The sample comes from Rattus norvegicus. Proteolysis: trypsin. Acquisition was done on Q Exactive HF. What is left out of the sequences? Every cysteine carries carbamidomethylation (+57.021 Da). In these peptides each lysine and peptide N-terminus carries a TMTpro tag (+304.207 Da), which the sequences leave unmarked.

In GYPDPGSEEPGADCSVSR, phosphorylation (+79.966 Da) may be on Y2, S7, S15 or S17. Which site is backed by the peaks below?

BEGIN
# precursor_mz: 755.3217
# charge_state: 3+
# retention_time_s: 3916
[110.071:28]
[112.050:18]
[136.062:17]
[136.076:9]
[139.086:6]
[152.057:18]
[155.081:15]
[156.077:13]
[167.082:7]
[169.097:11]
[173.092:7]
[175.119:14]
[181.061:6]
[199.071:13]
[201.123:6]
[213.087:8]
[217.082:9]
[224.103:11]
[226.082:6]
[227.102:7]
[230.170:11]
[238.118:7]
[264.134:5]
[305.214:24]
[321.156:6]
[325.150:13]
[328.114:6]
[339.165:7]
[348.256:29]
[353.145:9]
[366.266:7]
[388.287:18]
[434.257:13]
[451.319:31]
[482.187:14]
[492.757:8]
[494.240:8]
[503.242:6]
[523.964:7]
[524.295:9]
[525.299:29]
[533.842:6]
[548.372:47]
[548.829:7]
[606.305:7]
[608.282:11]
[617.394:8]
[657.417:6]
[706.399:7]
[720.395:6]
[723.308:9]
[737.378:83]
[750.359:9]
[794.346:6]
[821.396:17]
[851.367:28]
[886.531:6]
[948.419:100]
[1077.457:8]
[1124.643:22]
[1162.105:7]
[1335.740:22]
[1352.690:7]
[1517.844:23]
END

It is on S7, making the peptide GYPDPGS[Phospho]EEPGADCSVSR. Putting the modification on S7 matches b2 at 525.299 and b4 at 737.378; putting it on Y2 does not. Fits S7, not S15: y5 at 608.282, y8 at 851.367 and y9 at 948.419. Ion evidence (y5 at 608.282, y8 at 851.367 and y9 at 948.419) fits S7, not S17.

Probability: 99%
Explained peaks:
immonium Y: 136.076
y1: 175.119
intact tag: 305.214
b2: 525.299
y5: 608.282
y6: 723.308
b4: 737.378
y7: 794.346
y8: 851.367
y9: 948.419
y10: 1077.457